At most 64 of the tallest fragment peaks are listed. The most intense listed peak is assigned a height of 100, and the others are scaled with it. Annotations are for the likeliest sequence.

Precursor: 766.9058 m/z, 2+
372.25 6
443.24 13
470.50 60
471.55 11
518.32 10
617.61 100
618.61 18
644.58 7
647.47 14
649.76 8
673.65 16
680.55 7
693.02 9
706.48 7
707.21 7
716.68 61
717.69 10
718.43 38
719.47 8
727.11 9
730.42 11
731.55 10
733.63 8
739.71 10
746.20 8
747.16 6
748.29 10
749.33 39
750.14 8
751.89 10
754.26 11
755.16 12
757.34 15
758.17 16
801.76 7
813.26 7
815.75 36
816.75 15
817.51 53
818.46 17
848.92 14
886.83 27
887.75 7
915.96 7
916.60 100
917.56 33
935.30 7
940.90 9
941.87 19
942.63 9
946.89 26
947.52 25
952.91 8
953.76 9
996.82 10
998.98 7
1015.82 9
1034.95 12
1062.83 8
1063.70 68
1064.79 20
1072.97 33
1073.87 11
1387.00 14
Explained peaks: b3-H2O at 372.25 | y4 at 470.50 | y4 isotope at 471.55 | b5 at 518.32 | y5 at 617.61 | y5 isotope at 618.61 | b6 at 647.47 | y13++ at 680.55 | y6 at 716.68 | y6 isotope at 717.69 | b7 at 718.43 | b7 isotope at 719.47 | precursor-H2O++ at 758.17 | y7 at 815.75 | y7 isotope at 816.75 | b8 at 817.51 | b8 isotope at 818.46 | y8 at 886.83 | y8 isotope at 887.75 | b9 at 916.60 | b9 isotope at 917.56 | y9 at 1015.82 | b10 at 1063.70 | b10 isotope at 1064.79 | y10 at 1072.97 | y10 isotope at 1073.87 | b13 at 1387.00
Potential peptides: {"[+42.0106]-MESAGEAVVFPLLK": "confident"}
Modifications: acetylation on the N-terminus
Molecular formula: C70H113N15O21S
Monoisotopic mass: 1531.7956 Da
Error: +0.9 ppm
Matched intensity: 66%
Measured neutral mass: 1531.797 Da
Residues whose order the peaks leave open: E2-A4, P11-L13

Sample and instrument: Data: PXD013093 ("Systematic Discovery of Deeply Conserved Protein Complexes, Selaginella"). The sample derives from Selaginella moellendorffii. Recorded for this sample: run type: fraction series; material: green tissue; extract: native protein extract, size exclusion chromatography; fraction: SEC fraction 23. Digestion enzyme: trypsin. The measurements were made on Orbitrap Fusion Lumos. Fragment m/z values are accurate only to about 0.5.